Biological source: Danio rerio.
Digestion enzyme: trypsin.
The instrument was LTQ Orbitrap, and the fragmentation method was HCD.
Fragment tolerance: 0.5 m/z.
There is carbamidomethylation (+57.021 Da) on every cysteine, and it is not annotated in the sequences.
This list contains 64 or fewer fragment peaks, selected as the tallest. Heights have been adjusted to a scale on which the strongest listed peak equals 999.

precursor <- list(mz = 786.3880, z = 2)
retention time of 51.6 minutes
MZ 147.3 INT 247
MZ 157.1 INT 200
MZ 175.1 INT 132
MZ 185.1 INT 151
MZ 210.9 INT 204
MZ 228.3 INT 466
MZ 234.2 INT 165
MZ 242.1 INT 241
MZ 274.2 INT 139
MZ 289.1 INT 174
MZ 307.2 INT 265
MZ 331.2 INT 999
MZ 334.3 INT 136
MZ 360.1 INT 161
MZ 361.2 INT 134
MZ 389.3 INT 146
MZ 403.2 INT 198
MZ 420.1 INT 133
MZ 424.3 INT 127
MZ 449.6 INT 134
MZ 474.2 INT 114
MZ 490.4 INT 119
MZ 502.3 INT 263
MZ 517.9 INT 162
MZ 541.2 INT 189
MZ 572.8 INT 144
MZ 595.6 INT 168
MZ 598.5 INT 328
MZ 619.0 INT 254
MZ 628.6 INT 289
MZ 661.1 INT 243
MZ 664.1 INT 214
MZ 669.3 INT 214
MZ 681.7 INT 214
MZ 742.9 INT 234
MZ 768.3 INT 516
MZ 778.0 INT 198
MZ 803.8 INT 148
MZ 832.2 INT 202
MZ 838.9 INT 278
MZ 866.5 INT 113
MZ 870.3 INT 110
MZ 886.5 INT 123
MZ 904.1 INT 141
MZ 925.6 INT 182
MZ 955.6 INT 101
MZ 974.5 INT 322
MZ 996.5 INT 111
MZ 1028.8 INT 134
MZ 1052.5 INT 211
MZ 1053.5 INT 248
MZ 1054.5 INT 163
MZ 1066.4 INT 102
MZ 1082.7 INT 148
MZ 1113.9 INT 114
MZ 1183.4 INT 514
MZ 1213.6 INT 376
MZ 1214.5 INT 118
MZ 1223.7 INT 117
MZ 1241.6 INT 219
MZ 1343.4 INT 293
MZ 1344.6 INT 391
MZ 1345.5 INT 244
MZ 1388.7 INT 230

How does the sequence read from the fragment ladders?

With m/z 786.3880 and charge 2+, the precursor has a neutral mass of 1570.761 Da.

y-ion series, C-terminus onward, starting at 19.018 (water plus a proton):
y1 147.3: +128.3 = K/Q
y2 234.2: +86.9 = S
y3 331.2: +97.0 = P
y5 541.2: +210.0 = a gap that may be L/I + P (this step gives no order)
y6 598.5: +57.3 = G
y7 669.3: +70.8 = A
y9 925.6: +256.3 = perhaps K/Q + K/Q
y11 1183.4: +257.8 = perhaps E + E
Subtracting the last y ion from MH+: 388.4 = a gap that this step does not resolve

b ions, from the N-terminus, starting at a proton (1.007):
b2 185.1: +184.1 = a gap that may be A + L/I, or P + S (this step gives no order)
b3 242.1: +57.0 = G
b4 389.3: +147.2 = F
b ion 974.5: +585.2 = a gap that this step does not resolve
b ion 1241.6: +267.1 = a gap that this step does not resolve
MH+ minus water minus the last b ion: 312.2 = perhaps R + R

These singly charged ions give only part of the sequence: <gap 184.1>GF<gap 257.8><gap 256.3>AG<gap 210.0>PS(K/Q).

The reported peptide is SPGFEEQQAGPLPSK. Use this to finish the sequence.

SP weighs 184.085, for the gap of 184.1.
EE weighs 258.085, for the gap of 257.8.
QQ weighs 256.117, for the gap of 256.3.
PL weighs 210.137, for the gap of 210.0.
Peptide mass: 1570.763 Da (calculated).

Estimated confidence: 0.99
Assigned peaks: 331.2 y3, 1183.4 y11, 598.5 y6, 974.5 b9, 147.3 y1, 242.1 b3, 742.9 y14++, 1241.6 b12, 669.3 y7, 157.1 a2, 541.2 y5, 925.6 y9, 234.2 y2, 185.1 b2, 389.3 b4, 886.5 b8-NH3, 490.4 a5, 1223.7 b12-H2O